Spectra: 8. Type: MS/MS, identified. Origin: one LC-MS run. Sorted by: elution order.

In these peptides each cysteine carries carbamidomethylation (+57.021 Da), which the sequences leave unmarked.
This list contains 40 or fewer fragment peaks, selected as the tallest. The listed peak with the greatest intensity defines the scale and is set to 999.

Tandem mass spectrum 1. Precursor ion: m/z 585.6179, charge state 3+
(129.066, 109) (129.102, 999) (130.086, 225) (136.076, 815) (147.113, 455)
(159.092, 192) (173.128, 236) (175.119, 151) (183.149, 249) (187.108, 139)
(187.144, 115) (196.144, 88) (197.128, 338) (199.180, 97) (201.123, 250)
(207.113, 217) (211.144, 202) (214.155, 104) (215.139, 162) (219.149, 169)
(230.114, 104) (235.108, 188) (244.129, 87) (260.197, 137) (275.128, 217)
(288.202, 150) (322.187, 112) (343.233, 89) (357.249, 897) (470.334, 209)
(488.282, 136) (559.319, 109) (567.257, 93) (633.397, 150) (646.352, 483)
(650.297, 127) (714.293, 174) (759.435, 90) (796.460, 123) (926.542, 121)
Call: KGM(ox)FSM(ox)MNYYLPLK
Assignment confidence: high, 90%
Next best: KGM(ox)FSMM(ox)NYYLPLK (very low, 5%)
Error: +4.4 ppm | Backbone bonds with an ion: 8 of 13 | From protein: Phosphoenolpyruvate carboxykinase (ATP) (pckA, C7GDF5) | Order taken from the database: K1-S5, M7-N8
Peaks accounted for for the leading candidate:
(129.066, 109) [?] (129.102, 999) [y1-H2O] (130.086, 225) [y1-NH3] (136.076, 815) [immonium Y] (147.113, 455) [y1]
(159.092, 192) [?] (173.128, 236) [?] (175.119, 151) [?] (183.149, 249) [?] (187.108, 139) [?]
(187.144, 115) [?] (196.144, 88) [?] (197.128, 338) [?] (199.180, 97) [?] (201.123, 250) [?]
(207.113, 217) [?] (211.144, 202) [?] (214.155, 104) [?] (215.139, 162) [?] (219.149, 169) [?]
(230.114, 104) [?] (235.108, 188) [?] (244.129, 87) [?] (260.197, 137) [y2] (275.128, 217) [b5-H2O++]
(288.202, 150) [?] (322.187, 112) [?] (343.233, 89) [?] (357.249, 897) [y3] (470.334, 209) [y4]
(488.282, 136) [?] (559.319, 109) [?] (567.257, 93) [b5] (633.397, 150) [y5] (646.352, 483) [?]
(650.297, 127) [b6-CH4SO] (714.293, 174) [b6] (759.435, 90) [?] (796.460, 123) [y6] (926.542, 121) [?]

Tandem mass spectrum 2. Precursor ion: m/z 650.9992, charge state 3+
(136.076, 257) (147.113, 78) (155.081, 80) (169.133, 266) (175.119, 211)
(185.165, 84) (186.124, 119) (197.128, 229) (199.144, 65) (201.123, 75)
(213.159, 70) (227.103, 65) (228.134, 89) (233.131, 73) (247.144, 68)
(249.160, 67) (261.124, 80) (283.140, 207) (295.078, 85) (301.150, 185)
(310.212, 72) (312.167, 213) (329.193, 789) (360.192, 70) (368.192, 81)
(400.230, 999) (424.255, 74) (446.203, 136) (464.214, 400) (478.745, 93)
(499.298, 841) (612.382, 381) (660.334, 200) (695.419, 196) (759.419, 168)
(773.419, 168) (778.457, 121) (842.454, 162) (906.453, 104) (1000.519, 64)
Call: DGKYPVLNSAM(ox)M(ox)LVAPGR
Assignment confidence: very high, 99%
Error: +2.8 ppm | Backbone bonds with an ion: 11 of 17 | Order taken from the database: D1-K3, P5-V6, N8-A10, P16-G17
Peaks accounted for:
(136.076, 257) [immonium Y] (147.113, 78) [?] (155.081, 80) [int. PG] (169.133, 266) [int. PV-CO] (175.119, 211) [y1]
(185.165, 84) [int. VL-CO] (186.124, 119) [int. GK] (197.128, 229) [int. PV] (199.144, 65) [?] (201.123, 75) [?]
(213.159, 70) [int. VL] (227.103, 65) [?] (228.134, 89) [int. LN] (233.131, 73) [?] (247.144, 68) [?]
(249.160, 67) [?] (261.124, 80) [int. YP] (283.140, 207) [b3-H2O] (295.078, 85) [int. M(ox)M(ox)] (301.150, 185) [b3]
(310.212, 72) [int. PVL] (312.167, 213) [y3-NH3] (329.193, 789) [y3] (360.192, 70) [int. YPV] (368.192, 81) [?]
(400.230, 999) [y4] (424.255, 74) [int. PVLN] (446.203, 136) [b4-H2O] (464.214, 400) [b4] (478.745, 93) [b9-H2O++]
(499.298, 841) [y5] (612.382, 381) [y6] (660.334, 200) [b6] (695.419, 196) [y7-CH4SO] (759.419, 168) [y7]
(773.419, 168) [b7] (778.457, 121) [?] (842.454, 162) [y8-CH4SO] (906.453, 104) [y8] (1000.519, 64) [y10-CH4SO]

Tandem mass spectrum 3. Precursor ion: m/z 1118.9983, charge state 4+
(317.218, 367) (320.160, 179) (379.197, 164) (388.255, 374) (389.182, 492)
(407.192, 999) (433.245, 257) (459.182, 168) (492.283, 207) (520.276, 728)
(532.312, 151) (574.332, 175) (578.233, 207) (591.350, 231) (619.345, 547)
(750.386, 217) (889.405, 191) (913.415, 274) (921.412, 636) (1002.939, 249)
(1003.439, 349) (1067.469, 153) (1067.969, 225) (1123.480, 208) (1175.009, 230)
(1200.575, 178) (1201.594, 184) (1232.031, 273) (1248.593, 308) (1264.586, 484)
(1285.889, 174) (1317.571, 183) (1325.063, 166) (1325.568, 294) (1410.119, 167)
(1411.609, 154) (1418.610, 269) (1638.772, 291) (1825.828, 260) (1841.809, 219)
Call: DKYIVMDENSKDTVWWNSQEYPNDNHPM(ox)SEETWAAVK
Assignment confidence: high, 90%
Error: +0.1 ppm | Backbone bonds with an ion: 15 of 36 | From protein: Phosphoenolpyruvate carboxykinase (ATP) (pckA, C7GDF5) | Order taken from the database: D1-Y3, D7-V14, S18-Q19, P22-H26, P27-T32, A35-K37
Peaks accounted for:
(317.218, 367) [y3] (320.160, 179) [?] (379.197, 164) [a3] (388.255, 374) [y4] (389.182, 492) [b3-H2O]
(407.192, 999) [b3] (433.245, 257) [?] (459.182, 168) [int. NSQE] (492.283, 207) [a4] (520.276, 728) [b4]
(532.312, 151) [?] (574.332, 175) [y5] (578.233, 207) [int. PNDNH] (591.350, 231) [a5] (619.345, 547) [b5]
(750.386, 217) [b6] (889.405, 191) [y16-CH4SO++] (913.415, 274) [?] (921.412, 636) [y16++] (1002.939, 249) [y17++]
(1003.439, 349) [y17++ isotope] (1067.469, 153) [y18++] (1067.969, 225) [y18++ isotope] (1123.480, 208) [?] (1175.009, 230) [y20++]
(1200.575, 178) [?] (1201.594, 184) [?] (1232.031, 273) [y21++] (1248.593, 308) [?] (1264.586, 484) [y11]
(1285.889, 174) [?] (1317.571, 183) [?] (1325.063, 166) [y22++] (1325.568, 294) [y22++ isotope] (1410.119, 167) [?]
(1411.609, 154) [?] (1418.610, 269) [?] (1638.772, 291) [b14] (1825.828, 260) [?] (1841.809, 219) [y16]

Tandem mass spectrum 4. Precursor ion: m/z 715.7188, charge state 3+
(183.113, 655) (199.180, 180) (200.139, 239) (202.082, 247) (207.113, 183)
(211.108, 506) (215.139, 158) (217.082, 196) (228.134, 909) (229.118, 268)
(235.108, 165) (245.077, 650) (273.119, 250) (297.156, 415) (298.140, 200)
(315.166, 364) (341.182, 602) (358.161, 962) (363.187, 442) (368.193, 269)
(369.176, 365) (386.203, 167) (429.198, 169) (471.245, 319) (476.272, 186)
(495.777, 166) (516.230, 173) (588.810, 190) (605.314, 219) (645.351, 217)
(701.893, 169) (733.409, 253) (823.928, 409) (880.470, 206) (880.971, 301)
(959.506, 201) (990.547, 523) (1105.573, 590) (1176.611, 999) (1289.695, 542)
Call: LNSAIDELLADGTVKEISEK
Assignment confidence: very high, 99%
Error: +6.2 ppm | Backbone bonds with an ion: 13 of 19 | From protein: ABC transporter, substrate-binding protein, family 3 (RIL182_00217, C7GCP2) | Order taken from the database: L1-N2, D6-E7, G12-V14, S18-K20
Peaks accounted for:
(183.113, 655) [?] (199.180, 180) [?] (200.139, 239) [a2] (202.082, 247) [int. NS] (207.113, 183) [?]
(211.108, 506) [b2-NH3] (215.139, 158) [?] (217.082, 196) [int. SE] (228.134, 909) [b2] (229.118, 268) [int. ID]
(235.108, 165) [?] (245.077, 650) [int. DE] (273.119, 250) [int. NSA] (297.156, 415) [b3-H2O] (298.140, 200) [b3-NH3]
(315.166, 364) [b3] (341.182, 602) [?] (358.161, 962) [int. IDE] (363.187, 442) [y3] (368.193, 269) [b4-H2O]
(369.176, 365) [b4-NH3] (386.203, 167) [b4] (429.198, 169) [int. AIDE] (471.245, 319) [int. IDEL] (476.272, 186) [y4]
(495.777, 166) [y9++] (516.230, 173) [?] (588.810, 190) [y11++] (605.314, 219) [y5] (645.351, 217) [y12++]
(701.893, 169) [y13++] (733.409, 253) [y6] (823.928, 409) [y15++] (880.470, 206) [y16++] (880.971, 301) [y16++ isotope]
(959.506, 201) [y18++] (990.547, 523) [y9] (1105.573, 590) [y10] (1176.611, 999) [y11] (1289.695, 542) [y12]

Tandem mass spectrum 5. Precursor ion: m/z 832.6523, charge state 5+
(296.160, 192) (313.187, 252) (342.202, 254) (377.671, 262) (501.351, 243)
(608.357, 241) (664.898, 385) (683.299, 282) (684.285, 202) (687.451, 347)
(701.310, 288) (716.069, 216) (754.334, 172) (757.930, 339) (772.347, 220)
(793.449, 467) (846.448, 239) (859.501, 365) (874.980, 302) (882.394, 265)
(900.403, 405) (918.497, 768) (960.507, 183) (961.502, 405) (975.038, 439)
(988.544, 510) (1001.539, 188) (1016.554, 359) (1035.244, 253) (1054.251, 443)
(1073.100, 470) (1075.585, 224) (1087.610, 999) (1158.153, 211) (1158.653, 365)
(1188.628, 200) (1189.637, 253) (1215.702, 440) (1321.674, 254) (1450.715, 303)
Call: QAIDGDTAQVGPQIAEHLGLPVISYAADIKVEGDSVVVKR
Assignment confidence: very high, 99%
Error: +7.0 ppm | Backbone bonds with an ion: 20 of 39 | From protein: Electron transfer flavoprotein small subunit (carD, C7G574) | Order taken from the database: Q1-I3, D4-T7, P12-L18, G19-L20, P21-V22, A27-D28, G33-D34, S35-V36, V37-R40
Peaks accounted for:
(296.160, 192) [b3-NH3] (313.187, 252) [b3] (342.202, 254) [?] (377.671, 262) [?] (501.351, 243) [y4]
(608.357, 241) [y11++] (664.898, 385) [y12++] (683.299, 282) [b7-H2O] (684.285, 202) [b7-NH3] (687.451, 347) [y6]
(701.310, 288) [b7] (716.069, 216) [?] (754.334, 172) [b8-H2O] (757.930, 339) [y14++] (772.347, 220) [b8]
(793.449, 467) [y15++] (846.448, 239) [?] (859.501, 365) [y8] (874.980, 302) [y16++] (882.394, 265) [b9-H2O]
(900.403, 405) [b9] (918.497, 768) [y17++] (960.507, 183) [?] (961.502, 405) [?] (975.038, 439) [y18++]
(988.544, 510) [y9] (1001.539, 188) [?] (1016.554, 359) [?] (1035.244, 253) [y29+++] (1054.251, 443) [y30+++]
(1073.100, 470) [y20++] (1075.585, 224) [?] (1087.610, 999) [y10] (1158.153, 211) [y22++] (1158.653, 365) [y22++ isotope]
(1188.628, 200) [?] (1189.637, 253) [?] (1215.702, 440) [y11] (1321.674, 254) [?] (1450.715, 303) [?]

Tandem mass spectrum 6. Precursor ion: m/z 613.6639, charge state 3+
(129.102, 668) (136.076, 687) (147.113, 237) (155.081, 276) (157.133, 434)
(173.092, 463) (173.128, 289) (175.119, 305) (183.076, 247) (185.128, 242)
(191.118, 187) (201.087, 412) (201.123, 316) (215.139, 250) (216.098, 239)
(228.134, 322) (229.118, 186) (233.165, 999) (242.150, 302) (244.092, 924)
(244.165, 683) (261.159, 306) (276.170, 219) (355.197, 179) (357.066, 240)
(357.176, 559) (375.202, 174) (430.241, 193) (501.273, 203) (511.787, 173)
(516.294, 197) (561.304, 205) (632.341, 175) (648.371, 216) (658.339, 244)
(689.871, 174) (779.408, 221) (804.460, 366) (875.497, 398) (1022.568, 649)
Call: EAFINEIFAGVFKEPK
Assignment confidence: very high, 99%
Error: +4.6 ppm | Backbone bonds with an ion: 8 of 15 | From protein: SseB protein N-terminal domain-containing protein (RIL182_03426, C7G8I3) | Order taken from the database: E1-A2, F3-I4, N5-I7, G10-V11, F12-E14
Peaks accounted for:
(129.102, 668) [y1-H2O] (136.076, 687) [?] (147.113, 237) [y1] (155.081, 276) [?] (157.133, 434) [?]
(173.092, 463) [a2] (173.128, 289) [?] (175.119, 305) [?] (183.076, 247) [b2-H2O] (185.128, 242) [?]
(191.118, 187) [?] (201.087, 412) [b2] (201.123, 316) [?] (215.139, 250) [?] (216.098, 239) [?]
(228.134, 322) [int. AGV] (229.118, 186) [?] (233.165, 999) [?] (242.150, 302) [y4-H2O++] (244.092, 924) [?]
(244.165, 683) [y2] (261.159, 306) [?] (276.170, 219) [?] (355.197, 179) [y3-H2O] (357.066, 240) [?]
(357.176, 559) [int. INE] (375.202, 174) [int. FIN] (430.241, 193) [?] (501.273, 203) [?] (511.787, 173) [y9++]
(516.294, 197) [?] (561.304, 205) [?] (632.341, 175) [?] (648.371, 216) [y5] (658.339, 244) [?]
(689.871, 174) [y12++] (779.408, 221) [?] (804.460, 366) [y7] (875.497, 398) [y8] (1022.568, 649) [y9]

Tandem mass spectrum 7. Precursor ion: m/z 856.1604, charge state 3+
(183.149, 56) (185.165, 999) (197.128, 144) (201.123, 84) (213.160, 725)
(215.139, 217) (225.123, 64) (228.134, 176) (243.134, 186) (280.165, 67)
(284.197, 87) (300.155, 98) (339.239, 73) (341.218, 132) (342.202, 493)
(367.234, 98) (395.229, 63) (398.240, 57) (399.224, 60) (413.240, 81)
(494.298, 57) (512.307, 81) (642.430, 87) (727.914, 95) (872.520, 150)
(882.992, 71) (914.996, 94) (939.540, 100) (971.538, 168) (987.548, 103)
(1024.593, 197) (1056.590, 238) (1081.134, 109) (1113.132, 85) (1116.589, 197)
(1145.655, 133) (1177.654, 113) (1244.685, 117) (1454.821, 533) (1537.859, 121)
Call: VIEIGILNLM(ox)PLKEDTELQLLR
Assignment confidence: very high, 99%
Error: +5.5 ppm | Backbone bonds with an ion: 12 of 21 | From protein: Homoserine O-acetyltransferase (metA, C7GCC3) | Order taken from the database: V1-I2, N8-M10, P11-L12, T16-E17, L18-R22
Peaks accounted for:
(183.149, 56) [?] (185.165, 999) [a2] (197.128, 144) [?] (201.123, 84) [?] (213.160, 725) [b2]
(215.139, 217) [int. IE-CO] (225.123, 64) [int. IE-H2O] (228.134, 176) [int. LN] (243.134, 186) [int. IE] (280.165, 67) [?]
(284.197, 87) [int. IGI] (300.155, 98) [int. EIG] (339.239, 73) [int. PLK] (341.218, 132) [int. ILN] (342.202, 493) [b3]
(367.234, 98) [?] (395.229, 63) [?] (398.240, 57) [int. GILN] (399.224, 60) [?] (413.240, 81) [int. IEIG]
(494.298, 57) [b5-H2O] (512.307, 81) [b5] (642.430, 87) [y5] (727.914, 95) [y12++] (872.520, 150) [y7]
(882.992, 71) [y15-CH4SO++] (914.996, 94) [y15++] (939.540, 100) [y16-CH4SO++] (971.538, 168) [y16++] (987.548, 103) [y8]
(1024.593, 197) [y18-CH4SO++] (1056.590, 238) [y18++] (1081.134, 109) [y19-CH4SO++] (1113.132, 85) [y19++] (1116.589, 197) [y9]
(1145.655, 133) [y20-CH4SO++] (1177.654, 113) [y20++] (1244.685, 117) [y10] (1454.821, 533) [y12] (1537.859, 121) [y13-CH4SO]

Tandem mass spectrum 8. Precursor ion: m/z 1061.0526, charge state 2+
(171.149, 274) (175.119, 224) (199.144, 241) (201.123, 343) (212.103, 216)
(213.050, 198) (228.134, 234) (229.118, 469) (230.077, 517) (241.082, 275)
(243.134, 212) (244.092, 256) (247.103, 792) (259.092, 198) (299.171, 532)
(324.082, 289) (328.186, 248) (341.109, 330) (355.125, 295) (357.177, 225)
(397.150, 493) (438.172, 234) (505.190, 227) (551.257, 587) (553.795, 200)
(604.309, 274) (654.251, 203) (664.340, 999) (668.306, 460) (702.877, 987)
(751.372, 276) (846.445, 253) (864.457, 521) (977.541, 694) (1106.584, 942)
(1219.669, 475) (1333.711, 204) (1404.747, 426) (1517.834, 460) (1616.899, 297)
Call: HGDQLISLLEINALVEENN
Assignment confidence: very high, 99%
Error: +7.4 ppm | Backbone bonds with an ion: 13 of 18 | From protein: CheW-like protein (cheW_2, C7GBT3) | Order taken from the database: H1-Q4
Peaks accounted for:
(171.149, 274) [?] (175.119, 224) [?] (199.144, 241) [?] (201.123, 343) [int. IS] (212.103, 216) [?]
(213.050, 198) [?] (228.134, 234) [int. IN] (229.118, 469) [int. VE] (230.077, 517) [y2-NH3] (241.082, 275) [int. EE-H2O]
(243.134, 212) [int. LE] (244.092, 256) [int. DQ] (247.103, 792) [y2] (259.092, 198) [int. EE] (299.171, 532) [int. INA]
(324.082, 289) [?] (328.186, 248) [?] (341.109, 330) [?] (355.125, 295) [?] (357.177, 225) [int. DQL]
(397.150, 493) [?] (438.172, 234) [b4] (505.190, 227) [y4] (551.257, 587) [b5] (553.795, 200) [b10++]
(604.309, 274) [?] (654.251, 203) [?] (664.340, 999) [b6] (668.306, 460) [?] (702.877, 987) [b13++]
(751.372, 276) [b7] (846.445, 253) [b8-H2O] (864.457, 521) [b8] (977.541, 694) [b9] (1106.584, 942) [b10]
(1219.669, 475) [b11] (1333.711, 204) [b12] (1404.747, 426) [b13] (1517.834, 460) [b14] (1616.899, 297) [b15]

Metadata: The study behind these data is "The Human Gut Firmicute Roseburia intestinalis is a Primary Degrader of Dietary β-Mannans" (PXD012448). The sample was sourced from Roseburia intestinalis L1-82. Mid-exponential cultures; bead-beating lysis, TCA precipitation, SDS-PAGE cut into five slices, in-gel tryptic digestion, C18 ZipTip desalting; nanoLC-MS/MS on Q Exactive; MaxQuant label-free quantification. The sample: strain: L1-82; genome: PRJNA30005; medium: YCFA with 0.5% glucose; time: mid-exponential phase. The protease here was trypsin. How were the spectra acquired? On Q Exactive, using HCD.